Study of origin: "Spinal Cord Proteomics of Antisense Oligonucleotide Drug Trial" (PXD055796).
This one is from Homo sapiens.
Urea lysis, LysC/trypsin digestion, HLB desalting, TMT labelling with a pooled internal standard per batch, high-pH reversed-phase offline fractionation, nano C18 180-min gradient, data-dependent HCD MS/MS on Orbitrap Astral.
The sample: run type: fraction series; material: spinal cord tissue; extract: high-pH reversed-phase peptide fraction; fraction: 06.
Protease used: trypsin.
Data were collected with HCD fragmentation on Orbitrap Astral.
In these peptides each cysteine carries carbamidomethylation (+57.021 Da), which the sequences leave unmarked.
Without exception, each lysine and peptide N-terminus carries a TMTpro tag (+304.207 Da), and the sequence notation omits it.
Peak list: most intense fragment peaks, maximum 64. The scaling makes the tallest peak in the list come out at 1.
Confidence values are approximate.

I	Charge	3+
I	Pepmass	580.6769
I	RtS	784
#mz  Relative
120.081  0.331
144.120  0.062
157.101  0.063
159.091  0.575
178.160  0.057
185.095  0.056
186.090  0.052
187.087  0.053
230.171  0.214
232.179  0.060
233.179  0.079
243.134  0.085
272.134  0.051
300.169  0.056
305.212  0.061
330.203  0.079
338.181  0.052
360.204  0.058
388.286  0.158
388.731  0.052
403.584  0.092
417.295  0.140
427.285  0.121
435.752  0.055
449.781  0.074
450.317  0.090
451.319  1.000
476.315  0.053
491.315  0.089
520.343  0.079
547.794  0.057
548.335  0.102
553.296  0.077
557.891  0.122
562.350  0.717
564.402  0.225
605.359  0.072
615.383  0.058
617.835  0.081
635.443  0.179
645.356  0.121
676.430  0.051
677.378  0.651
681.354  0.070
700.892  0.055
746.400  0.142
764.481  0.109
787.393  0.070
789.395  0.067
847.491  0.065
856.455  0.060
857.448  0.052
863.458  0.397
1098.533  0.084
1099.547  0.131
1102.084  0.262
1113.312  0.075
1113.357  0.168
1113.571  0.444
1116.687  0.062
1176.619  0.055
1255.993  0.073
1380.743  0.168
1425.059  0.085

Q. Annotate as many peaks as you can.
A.
immonium W	159.091
tag ion	305.212
y1	451.319
b2	491.315
a3	520.343
b3	548.335
y2	564.402
y3	635.443
b4	677.378
y4	764.481
b5	863.458
b8	1176.619

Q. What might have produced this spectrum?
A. SVGEWLEAIK (confident)

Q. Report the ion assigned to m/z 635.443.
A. The peak at m/z 635.443 is the ion y3, which here means the last 3 residues (AIK), charge 1+.

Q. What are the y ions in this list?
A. y1, y2, y3 and y4.

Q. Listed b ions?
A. b2, b3, b4, b5 and b8.